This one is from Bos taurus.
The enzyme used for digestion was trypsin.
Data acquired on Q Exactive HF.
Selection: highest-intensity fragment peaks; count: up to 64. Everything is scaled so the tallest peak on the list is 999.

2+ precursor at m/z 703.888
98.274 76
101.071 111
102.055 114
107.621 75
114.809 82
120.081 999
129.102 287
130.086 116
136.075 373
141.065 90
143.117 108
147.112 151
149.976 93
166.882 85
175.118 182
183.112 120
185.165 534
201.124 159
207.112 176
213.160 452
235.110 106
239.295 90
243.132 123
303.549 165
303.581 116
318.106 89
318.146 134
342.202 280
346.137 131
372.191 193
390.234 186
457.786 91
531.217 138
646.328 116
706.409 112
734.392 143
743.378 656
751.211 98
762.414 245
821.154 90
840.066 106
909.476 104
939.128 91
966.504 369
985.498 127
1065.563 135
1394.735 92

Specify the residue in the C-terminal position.
Lysine (K).

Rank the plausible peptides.
* VLEVGFGMAIAATK - 99%

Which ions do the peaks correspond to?
- y1, 147.11
- y4, 390.23
- y8, 762.41
- y9, 909.48
- y10, 966.50
- y11, 1065.56
- b2, 213.16
- b3, 342.20
- y1-H2O, 129.10
- y1-NH3, 130.09
- a2, 185.17
- int LE, 243.13
- Imm-E, 102.06
- Imm-F, 120.08

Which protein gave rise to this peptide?
Guanidinoacetate N-methyltransferase (GAMT, Q2TBQ3), residues 64 to 77.

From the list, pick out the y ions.
y1, y4, y8, y9, y10 and y11.

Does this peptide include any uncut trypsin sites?
None.